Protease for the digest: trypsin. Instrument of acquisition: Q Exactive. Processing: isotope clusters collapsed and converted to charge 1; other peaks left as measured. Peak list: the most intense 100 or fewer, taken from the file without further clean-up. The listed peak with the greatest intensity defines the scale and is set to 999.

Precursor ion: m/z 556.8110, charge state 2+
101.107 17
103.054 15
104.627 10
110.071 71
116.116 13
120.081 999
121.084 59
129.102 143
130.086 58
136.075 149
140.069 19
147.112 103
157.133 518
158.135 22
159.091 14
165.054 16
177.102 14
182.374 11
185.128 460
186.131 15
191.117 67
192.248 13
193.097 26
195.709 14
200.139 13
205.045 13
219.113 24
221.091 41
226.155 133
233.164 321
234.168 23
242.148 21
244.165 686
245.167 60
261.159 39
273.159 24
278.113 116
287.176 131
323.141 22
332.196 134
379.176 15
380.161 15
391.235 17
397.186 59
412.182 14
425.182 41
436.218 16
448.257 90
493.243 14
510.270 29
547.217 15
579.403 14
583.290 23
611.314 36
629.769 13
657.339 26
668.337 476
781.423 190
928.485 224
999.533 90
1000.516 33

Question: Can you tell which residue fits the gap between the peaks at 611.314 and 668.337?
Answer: It works out to 57.023, which fits glycine (G) (residue mass 57.021).

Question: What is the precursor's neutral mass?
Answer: That works out to 1111.607 Da: (m/z − 1.00728) × 2.

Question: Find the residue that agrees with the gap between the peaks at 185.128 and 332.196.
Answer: A gap of 147.068 fits phenylalanine (F), residue mass 147.068.

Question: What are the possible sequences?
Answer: IAFIGYGFPK - firm

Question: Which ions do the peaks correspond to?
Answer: 120.08 -> imm. F | 244.17 -> y2 | 157.13 -> a2 | 668.34 -> y6 | 185.13 -> b2 | 233.16 -> internal FI-CO | 928.49 -> y8 | 781.42 -> y7 | 136.08 -> imm. Y | 129.10 -> y1-H2O | 332.20 -> b3 | 226.16 -> y2-H2O | 278.11 -> internal GYG | 147.11 -> y1 | 448.26 -> y4 | 999.53 -> y9 | 191.12 -> internal AF-CO | 245.17 -> y2 iso1 | 121.08 -> imm. F iso1 | 130.09 -> y1-NH3 | 425.18 -> internal GYGF | 221.09 -> internal GY | 261.16 -> internal FI | 611.31 -> y5 | 193.10 -> internal GY-CO | 219.11 -> internal AF | 234.17 -> internal FI-CO iso1 | 158.14 -> a2 iso1 | 391.24 -> y3 | 101.11 -> imm. K | 186.13 -> b2 iso1

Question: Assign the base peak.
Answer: m/z 120.081: imm. F, the immonium ion of phenylalanine.